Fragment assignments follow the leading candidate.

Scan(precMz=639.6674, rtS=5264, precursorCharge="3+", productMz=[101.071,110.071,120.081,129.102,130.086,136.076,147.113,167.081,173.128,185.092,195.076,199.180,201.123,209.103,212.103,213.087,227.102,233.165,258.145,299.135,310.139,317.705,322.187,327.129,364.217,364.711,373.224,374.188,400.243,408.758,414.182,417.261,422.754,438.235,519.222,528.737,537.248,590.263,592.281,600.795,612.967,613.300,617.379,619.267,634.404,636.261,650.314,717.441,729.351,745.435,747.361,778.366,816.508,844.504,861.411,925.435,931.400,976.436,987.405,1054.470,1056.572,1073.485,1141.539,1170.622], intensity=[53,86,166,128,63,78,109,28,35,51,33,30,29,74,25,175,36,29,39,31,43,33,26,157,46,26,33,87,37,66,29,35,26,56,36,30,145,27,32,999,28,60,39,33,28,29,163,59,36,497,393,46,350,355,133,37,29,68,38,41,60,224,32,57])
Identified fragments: y1 147.113, y3 438.235, y5 650.314, y6 747.361, y6²⁺ 374.188, y7 861.411, y8 976.436, y9 1073.485, y9²⁺ 537.248, b3 417.261, b5 617.379, b6 745.435, b6²⁺ 373.224, b7 844.504, b7²⁺ 422.754, b9 1056.572, b10 1170.622, y1-H2O 129.102, y1-NH3 130.086, y2-NH3 258.145, y6-H2O 729.351, y9-NH3²⁺ 528.737, b6-H2O²⁺ 364.217, b6-NH3²⁺ 364.711, a2 233.165, a6 717.441, a7 816.508, int(LS-CO) 173.128, int(PD-CO) 185.092, int(LS) 201.123, int(NP) 212.103, int(PD) 213.087, int(PPD) 310.139, int(PDN) 327.129, int(PDNPPD) 636.261, Q immonium 101.071, F immonium 120.081, Y immonium 136.076
Sequence: FLRLSQVPDNPPDYQK (secure)
PTMs: none
Precursor error: +0.6 ppm
Backbone bonds with an ion: 10 of 15
From protein: Lanosterol synthase (LSS, P48449)
Protein positions: 417-432
Organism: Homo sapiens
Measured neutral mass: 1915.980 Da
Order not fixed by the main ion series: F1-R3, L4-S5, P12-D13, Y14-Q15

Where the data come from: Biological source: Homo sapiens. Conditions of this sample: method: Q Exactive, LC-MS/MS. Fragmentation = HCD.